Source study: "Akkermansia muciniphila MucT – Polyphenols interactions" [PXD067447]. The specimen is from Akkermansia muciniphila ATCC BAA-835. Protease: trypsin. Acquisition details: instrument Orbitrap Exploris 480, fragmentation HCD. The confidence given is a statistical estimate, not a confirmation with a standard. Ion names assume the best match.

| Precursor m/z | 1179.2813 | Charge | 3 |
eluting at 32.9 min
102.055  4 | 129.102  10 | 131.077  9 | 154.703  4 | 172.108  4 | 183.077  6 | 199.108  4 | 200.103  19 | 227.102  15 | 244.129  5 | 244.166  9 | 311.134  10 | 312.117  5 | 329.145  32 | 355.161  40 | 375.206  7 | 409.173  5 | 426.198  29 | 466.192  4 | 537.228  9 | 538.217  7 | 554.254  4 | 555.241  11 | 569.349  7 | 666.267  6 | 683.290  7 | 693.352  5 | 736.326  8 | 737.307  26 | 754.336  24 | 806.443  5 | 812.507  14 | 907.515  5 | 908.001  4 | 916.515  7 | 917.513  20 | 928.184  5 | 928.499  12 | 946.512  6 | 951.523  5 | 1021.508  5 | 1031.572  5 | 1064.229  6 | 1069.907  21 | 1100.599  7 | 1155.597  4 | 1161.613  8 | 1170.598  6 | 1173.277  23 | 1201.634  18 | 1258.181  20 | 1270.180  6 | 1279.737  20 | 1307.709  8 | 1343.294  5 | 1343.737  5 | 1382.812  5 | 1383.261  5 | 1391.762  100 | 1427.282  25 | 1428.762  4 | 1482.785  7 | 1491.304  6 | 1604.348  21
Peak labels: y2 +PK 244.166; y3 +M 375.206; y7 812.507; y12 1279.737; y21²⁺ 1100.599; y23²⁺ +SD 1201.634; y24²⁺ +I 1258.181; y25²⁺ +V 1307.709; y27²⁺ +PA 1391.762; y28²⁺ +A 1427.282; y29²⁺ +Q 1491.304; y31²⁺ +PE 1604.348; y31³⁺ 1069.907; b2 +QA 200.103; b3 +E 329.145; b4 +P 426.198; b5 +E 555.241; b7 +QA 754.336; y1-H2O 129.102; y29-NH3²⁺ 1482.785; b2-NH3 183.077; b3-H2O 311.134; b3-NH3 312.117; b4-NH3 409.173; b5-H2O 537.228; b5-NH3 538.217; b6-NH3 666.267; b7-H2O 736.326; b7-NH3 737.307; a2 172.108; precursor-H2O³⁺ 1173.277; int. EP-CO 199.108; int. EP 227.102; int. PEQ 355.161; int. PKLVM 569.349; imm(E) 102.055
Call: QAEPEQAPAVISDATTIGEGYKPAVAEPKLVMPK
Certainty: 0.90
PTMs: none
Formula: C157H255N39O51S
Mass error: -1.7 ppm
Matched intensity: 78%
Cleavages seen: 14 of 33
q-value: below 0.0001